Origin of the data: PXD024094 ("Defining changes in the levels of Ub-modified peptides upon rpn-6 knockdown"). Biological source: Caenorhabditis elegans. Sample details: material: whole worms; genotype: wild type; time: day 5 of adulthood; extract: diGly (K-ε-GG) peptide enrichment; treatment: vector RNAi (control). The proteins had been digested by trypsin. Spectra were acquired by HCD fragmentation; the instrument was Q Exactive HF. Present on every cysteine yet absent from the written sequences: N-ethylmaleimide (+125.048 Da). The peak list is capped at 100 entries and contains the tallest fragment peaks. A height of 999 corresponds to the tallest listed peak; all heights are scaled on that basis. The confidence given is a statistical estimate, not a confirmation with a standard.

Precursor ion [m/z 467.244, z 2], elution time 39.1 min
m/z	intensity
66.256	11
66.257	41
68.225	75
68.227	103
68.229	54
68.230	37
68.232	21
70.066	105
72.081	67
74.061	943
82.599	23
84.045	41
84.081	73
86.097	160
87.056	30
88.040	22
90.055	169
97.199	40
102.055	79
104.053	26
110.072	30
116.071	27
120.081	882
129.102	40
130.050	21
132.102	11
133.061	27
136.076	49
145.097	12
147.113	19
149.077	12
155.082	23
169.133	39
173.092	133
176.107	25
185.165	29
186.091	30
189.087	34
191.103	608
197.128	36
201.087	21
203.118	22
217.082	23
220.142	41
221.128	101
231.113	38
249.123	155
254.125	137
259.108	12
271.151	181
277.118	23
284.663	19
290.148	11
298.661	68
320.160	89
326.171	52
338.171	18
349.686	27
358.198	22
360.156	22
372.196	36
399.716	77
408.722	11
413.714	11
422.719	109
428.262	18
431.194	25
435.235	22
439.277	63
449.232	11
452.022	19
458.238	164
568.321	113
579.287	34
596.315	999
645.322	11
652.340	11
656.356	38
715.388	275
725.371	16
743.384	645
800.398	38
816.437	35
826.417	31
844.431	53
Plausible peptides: {"NRPVEFTA": "highly likely"}
Cleavages seen: 4 of 7; Neutral mass: 932.473 Da
Assigned peaks:
90.055	y1+ +A
191.103	y2+ +T
338.171	y3+ +F
271.151	b2+ +NR
596.315	b5+ +PVE
298.661	b5++
743.384	b6+ +F
372.196	b6++
844.431	b7+ +T
422.719	b7++
173.092	y2-H2O+
320.160	y3-H2O+
645.322	y6-H2O+
254.125	b2-NH3+
579.287	b5-NH3+
290.148	b5-NH3++
725.371	b6-H2O+
826.417	b7-H2O+
413.714	b7-H2O++
87.056	a1+
568.321	a5+
715.388	a6+
816.437	a7+
458.238	prec-H2O++
169.133	PV-CO internal
197.128	PV internal
221.128	FT-CO internal
231.113	FT-H2O internal
249.123	FT internal
259.108	EF-H2O internal
277.118	EF internal
326.171	PVE internal
70.066	imm P
72.081	imm V
74.061	imm T
84.045	imm E-H2O
102.055	imm E
120.081	imm F